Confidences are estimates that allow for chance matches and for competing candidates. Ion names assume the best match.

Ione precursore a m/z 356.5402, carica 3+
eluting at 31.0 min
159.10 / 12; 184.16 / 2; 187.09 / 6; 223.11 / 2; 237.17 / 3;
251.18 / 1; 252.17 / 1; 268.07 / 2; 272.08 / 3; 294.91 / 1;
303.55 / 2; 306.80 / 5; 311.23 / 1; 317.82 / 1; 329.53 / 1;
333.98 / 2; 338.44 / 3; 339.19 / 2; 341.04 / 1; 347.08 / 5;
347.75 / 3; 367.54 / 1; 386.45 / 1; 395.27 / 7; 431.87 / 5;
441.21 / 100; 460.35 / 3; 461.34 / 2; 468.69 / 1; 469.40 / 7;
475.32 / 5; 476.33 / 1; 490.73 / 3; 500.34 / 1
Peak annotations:
441.21: y7++
490.73: y8++ +V
187.09: b2+ +SV
159.10: a2+
Proposed peptides:
  SVFIDK[Label:13C(6)15N(2)]NTK[Label:13C(6)15N(2)] | 90%
Modified residues: a heavy SILAC label on K6 and a heavy SILAC label on K9
Molecular formula: C35[13C]12H78N8[15N]4O15
Calculated mass: 1066.5994 Da
Mass error: -0.5 ppm
Matched intensity: 61%
Bonds covered: 2 of 8
Source protein: Succinate--CoA ligase [ADP-forming] subunit alpha (sucD, P66866)
Protein positions: 2-10
Precursor neutral mass: 1066.599 Da
Residues the ladder does not order: F3-K9

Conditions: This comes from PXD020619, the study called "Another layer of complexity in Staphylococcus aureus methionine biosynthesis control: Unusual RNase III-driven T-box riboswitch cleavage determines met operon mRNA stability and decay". The sample is from Staphylococcus aureus subsp. aureus str. Newman. Digestion of the proteins employed trypsin. Method used for fragmentation: CID. Low-resolution MS/MS; allow 0.5 m/z on fragment masses.